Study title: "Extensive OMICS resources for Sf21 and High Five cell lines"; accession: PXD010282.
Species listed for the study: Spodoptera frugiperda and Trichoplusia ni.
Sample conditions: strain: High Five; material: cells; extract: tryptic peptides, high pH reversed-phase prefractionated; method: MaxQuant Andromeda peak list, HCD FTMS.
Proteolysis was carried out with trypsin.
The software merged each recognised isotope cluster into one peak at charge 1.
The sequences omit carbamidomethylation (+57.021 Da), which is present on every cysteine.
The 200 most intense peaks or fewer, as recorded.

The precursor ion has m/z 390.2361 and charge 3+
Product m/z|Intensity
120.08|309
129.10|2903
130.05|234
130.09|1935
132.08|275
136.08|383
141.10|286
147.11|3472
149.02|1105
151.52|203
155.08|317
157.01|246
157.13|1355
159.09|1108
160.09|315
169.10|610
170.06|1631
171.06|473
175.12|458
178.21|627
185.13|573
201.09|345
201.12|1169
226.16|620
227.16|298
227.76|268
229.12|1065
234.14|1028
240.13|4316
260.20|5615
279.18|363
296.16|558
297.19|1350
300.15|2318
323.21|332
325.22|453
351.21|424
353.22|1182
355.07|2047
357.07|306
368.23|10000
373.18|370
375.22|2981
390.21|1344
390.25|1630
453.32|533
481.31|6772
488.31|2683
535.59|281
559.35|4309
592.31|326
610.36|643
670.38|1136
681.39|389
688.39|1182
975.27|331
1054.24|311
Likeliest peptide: KPAAIEALDLK - 0.99
Mods: none; Calculated monoisotopic mass: 1167.6863 Da; Precursor error: +0.1 ppm; Matched intensity: 78%; Backbone bonds with an ion: 9 of 10; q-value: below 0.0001; From protein: Protein IMPACT-like (LOC113499157, A0A7E5W4Y7); Location: 119-129; Taxon: Trichoplusia ni
Marked peaks: 129.10: y1-H2O, 130.09: y1-NH3, 141.10: int PA-CO, 147.11: y1, 157.13: int AI-CO, 169.10: int PA, 185.13: int AI, 201.09: int EA, 201.12: int LD-CO, 226.16: b2, 229.12: int LD, 240.13: int PAA, 260.20: y2, 279.18: b3-H2O, 297.19: b3, 300.15: int ALD, 351.21: b4-NH3, 353.22: int PAAI, 368.23: b4, 375.22: y3, 453.32: a5, 481.31: b5, 488.31: y4, 559.35: y5, 610.36: b6, 670.38: y6-H2O, 681.39: b7, 688.39: y6